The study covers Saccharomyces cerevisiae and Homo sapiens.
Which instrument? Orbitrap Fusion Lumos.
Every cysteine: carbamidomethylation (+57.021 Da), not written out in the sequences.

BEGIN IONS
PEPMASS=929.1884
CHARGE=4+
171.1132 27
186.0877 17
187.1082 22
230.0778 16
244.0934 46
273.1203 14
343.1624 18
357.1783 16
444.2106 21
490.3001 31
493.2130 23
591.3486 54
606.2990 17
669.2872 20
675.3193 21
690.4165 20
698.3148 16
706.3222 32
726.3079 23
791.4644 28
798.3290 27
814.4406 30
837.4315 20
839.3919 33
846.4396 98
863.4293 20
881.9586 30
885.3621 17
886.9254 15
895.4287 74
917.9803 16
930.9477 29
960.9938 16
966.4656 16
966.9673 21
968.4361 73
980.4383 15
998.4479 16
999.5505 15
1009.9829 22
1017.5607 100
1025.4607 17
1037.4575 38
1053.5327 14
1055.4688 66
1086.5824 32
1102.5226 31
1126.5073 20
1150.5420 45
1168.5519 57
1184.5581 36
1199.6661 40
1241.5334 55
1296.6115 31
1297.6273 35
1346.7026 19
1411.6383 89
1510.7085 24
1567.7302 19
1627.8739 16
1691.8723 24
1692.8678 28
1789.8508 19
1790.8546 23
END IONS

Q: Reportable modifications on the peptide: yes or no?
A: Yes. On the peptide: oxidation on M23 and phosphorylation on S25.

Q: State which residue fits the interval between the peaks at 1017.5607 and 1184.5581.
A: Observed 166.9974, residue mass 166.9984, matched to serine (S) with phosphorylation.

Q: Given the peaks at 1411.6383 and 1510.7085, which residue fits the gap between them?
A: With a residue mass of 99.0684, valine (V) matches the gap of 99.0702.

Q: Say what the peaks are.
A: 490.3001 = y5+ | 591.3486 = y6+ +T | 690.4165 = y7+ +V | 791.4644 = y8+ +T | 1017.5607 = y10+ +PE | 1184.5581 = y11+ +S(ph) | 1789.8508 = y16+ | 895.4287 = y16++ | 930.9477 = y17++ +A | 966.4656 = y18++ +A | 1009.9829 = y19++ +S | 1102.5226 = y21++ +GQ | 171.1132 = b2+ +GI | 726.3079 = b7+ | 839.3919 = b8+ +L | 968.4361 = b9+ +E | 1055.4688 = b10+ +S | 1168.5519 = b11+ +L | 1296.6115 = b12+ +Q | 1411.6383 = b13+ +D | 706.3222 = b13++ | 1510.7085 = b14+ +V | 1567.7302 = b15+ +G | 999.5505 = y10-H2O+ | 1086.5824 = y11-H3PO4+ | 1199.6661 = y12-H3PO4+ | 1346.7026 = y13-H3PO4+ | 1691.8723 = y16-H3PO4+ | 846.4396 = y16-H3PO4++ | 863.4293 = y16-CH4SO++ | 881.9586 = y17-H3PO4++ | 960.9938 = y19-H3PO4++ | 1053.5327 = y21-H3PO4++ | 1037.4575 = b10-H2O+ | 1150.5420 = b11-H2O+ | 698.3148 = a7+ | 186.0877 = int. GQ | 244.0934 = int. QD | 273.1203 = int. GQS | 343.1624 = int. QDV | 357.1783 = int. LQD | 444.2106 = int. SLQD | 493.2130 = int. PTFM(ox) | 606.2990 = int. PTFM(ox)I | 966.9673 = y18++ isotope | 1297.6273 = b12+ isotope | 1692.8678 = y16-H3PO4+ isotope | 1790.8546 = y16+ isotope

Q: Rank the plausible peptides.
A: GISEDSHLESLQDVGQSAAPTFM(ox)IS(ph)PETVTGTGKK (near certain)

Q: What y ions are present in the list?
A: y5, y6, y7, y8, y10, y11, y16, y17, y18, y19 and y21.

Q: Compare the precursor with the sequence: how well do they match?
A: Calculated m/z: 929.1868; error: +1.8 ppm.

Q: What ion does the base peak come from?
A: The identity of the m/z 1017.5607 peak is y10+: the last 10 residues (PETVTGTGKK), charge 1+.